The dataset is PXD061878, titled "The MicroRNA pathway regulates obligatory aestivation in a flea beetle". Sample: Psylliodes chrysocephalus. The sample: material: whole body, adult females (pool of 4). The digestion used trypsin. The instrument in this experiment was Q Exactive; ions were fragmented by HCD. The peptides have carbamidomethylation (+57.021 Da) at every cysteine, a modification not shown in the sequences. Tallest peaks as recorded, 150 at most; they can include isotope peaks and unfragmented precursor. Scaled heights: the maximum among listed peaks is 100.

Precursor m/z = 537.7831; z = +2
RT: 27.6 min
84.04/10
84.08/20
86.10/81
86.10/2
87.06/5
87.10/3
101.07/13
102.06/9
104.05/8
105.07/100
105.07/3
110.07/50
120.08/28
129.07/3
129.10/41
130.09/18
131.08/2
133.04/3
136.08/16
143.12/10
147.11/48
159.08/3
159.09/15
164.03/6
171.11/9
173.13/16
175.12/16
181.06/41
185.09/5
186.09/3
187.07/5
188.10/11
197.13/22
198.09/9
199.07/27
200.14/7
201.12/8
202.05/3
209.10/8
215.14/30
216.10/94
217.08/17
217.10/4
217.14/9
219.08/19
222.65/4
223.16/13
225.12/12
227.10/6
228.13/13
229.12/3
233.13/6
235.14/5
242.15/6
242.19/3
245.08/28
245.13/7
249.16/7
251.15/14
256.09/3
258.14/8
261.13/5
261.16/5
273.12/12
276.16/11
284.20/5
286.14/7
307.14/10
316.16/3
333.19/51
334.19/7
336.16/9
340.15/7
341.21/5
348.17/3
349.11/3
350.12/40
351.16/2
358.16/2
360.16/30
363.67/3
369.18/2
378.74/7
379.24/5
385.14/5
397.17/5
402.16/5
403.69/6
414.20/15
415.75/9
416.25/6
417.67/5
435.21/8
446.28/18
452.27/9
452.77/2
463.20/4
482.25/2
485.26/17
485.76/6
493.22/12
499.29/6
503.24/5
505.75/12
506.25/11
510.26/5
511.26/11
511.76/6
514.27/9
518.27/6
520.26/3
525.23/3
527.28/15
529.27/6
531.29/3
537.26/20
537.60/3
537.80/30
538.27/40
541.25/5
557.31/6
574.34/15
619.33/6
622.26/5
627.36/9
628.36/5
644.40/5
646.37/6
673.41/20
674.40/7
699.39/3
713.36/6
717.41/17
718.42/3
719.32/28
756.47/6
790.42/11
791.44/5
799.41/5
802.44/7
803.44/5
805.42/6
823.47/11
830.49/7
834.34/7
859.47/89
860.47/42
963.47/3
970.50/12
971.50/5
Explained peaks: 147.11: y1 +K; 333.19: y2 +W; 446.28: y3 +I; 574.34: y4 +Q; 673.41: y5 +V; 802.44: y6 +E; 859.47: y7 +G; 216.10: b2 +SQ; 273.12: b3 +G; 402.16: b4 +E; 129.10: y1-H2O; 130.09: y1-NH3; 316.16: y2-NH3; 557.31: y4-NH3; 970.50: y8-NH3; 485.26: y8-H2O++; 198.09: b2-H2O; 199.07: b2-NH3; 256.09: b3-NH3; 385.14: b4-NH3; 188.10: a2; 529.27: prec-NH3++; 286.14: internal GEV; 414.20: internal QGEV; 84.04: Imm-E-H2O; 84.08: Imm-K-NH3; 86.10: Imm-L/I; 101.07: Imm-Q; 102.06: Imm-E; 159.09: Imm-W; 87.10: Imm-L/I isotope; 217.10: b2 isotope; 334.19: y2 isotope; 803.44: y6 isotope; 860.47: y7 isotope
Putative peptide: SQGEVQIWK
Reliability: 99%
PTMs: none
Elemental formula: C48H75N13O15
Mass error: +1.0 ppm
Explained intensity: 39%
Cleavages seen: 7 of 8
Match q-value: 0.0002
Measured neutral mass: 1073.552 Da
Order taken from the database: S1-Q2